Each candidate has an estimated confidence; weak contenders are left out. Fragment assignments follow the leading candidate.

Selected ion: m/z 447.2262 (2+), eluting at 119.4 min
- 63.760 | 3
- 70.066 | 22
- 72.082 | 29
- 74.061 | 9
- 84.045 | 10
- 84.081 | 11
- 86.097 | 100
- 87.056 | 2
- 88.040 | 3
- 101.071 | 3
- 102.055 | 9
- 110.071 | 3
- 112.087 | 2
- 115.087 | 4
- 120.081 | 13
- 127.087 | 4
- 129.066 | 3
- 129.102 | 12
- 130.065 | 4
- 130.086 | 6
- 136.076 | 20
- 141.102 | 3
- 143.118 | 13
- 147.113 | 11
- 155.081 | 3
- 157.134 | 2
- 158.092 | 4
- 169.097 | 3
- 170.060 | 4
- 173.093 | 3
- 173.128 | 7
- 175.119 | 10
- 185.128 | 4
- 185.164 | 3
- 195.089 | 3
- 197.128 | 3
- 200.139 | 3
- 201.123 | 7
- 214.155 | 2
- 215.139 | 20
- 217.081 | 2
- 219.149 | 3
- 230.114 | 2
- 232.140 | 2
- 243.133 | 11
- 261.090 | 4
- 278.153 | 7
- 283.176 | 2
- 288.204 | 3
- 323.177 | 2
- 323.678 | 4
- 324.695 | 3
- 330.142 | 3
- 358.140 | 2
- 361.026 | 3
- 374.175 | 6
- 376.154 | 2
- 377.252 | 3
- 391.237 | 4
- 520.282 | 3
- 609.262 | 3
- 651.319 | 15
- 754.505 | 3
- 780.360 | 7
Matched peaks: imm E-H2O = 84.045 | imm K-NH3 = 84.081 | imm L/I = 86.097 | imm E = 102.055 | y1-H2O = 129.102 | y1-NH3 = 130.086 | y1 = 147.113 | a2 = 215.139 | b2 = 243.133 | y2 = 278.153 | b3 = 374.175 | y3 = 391.237 | y4 = 520.282 | y5 = 651.319 | y6 = 780.360
Candidates:
* LEMELMK 99%
PTMs: none | Molecular formula: C38H68N8O12S2 | Matched intensity: 49% | Bond coverage: 6 of 6 | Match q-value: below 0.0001 | Residues the ladder does not order: none

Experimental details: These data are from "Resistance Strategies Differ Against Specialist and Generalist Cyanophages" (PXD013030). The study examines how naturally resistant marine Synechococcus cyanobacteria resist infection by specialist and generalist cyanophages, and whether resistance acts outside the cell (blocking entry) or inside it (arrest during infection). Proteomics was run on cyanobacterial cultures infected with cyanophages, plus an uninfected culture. Conditions of this sample: organism: Synechococcus; treatment: cyanophage infection. The protease here was trypsin. Measured on Q Exactive (HCD).